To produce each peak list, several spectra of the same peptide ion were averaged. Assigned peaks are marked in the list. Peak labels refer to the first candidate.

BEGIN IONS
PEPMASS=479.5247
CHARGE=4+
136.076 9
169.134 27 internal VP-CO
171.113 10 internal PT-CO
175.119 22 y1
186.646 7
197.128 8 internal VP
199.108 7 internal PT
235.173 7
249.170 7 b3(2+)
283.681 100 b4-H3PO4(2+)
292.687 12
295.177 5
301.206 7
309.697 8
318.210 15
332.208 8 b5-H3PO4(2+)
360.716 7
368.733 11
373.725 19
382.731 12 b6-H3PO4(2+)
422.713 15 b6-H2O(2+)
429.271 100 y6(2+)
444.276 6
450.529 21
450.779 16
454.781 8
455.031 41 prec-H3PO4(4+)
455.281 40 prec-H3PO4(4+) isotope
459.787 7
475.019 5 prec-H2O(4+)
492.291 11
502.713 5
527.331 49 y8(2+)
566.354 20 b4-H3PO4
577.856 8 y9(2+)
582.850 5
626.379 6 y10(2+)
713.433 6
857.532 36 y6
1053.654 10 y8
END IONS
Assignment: (+144.10)-RVPS(+79.97)PTPVPK(+144.10)EAIR 0.99
Calculated monoisotopic mass: 1914.0696 Da

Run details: The sample originates from Mus musculus. Fragmentation by HCD.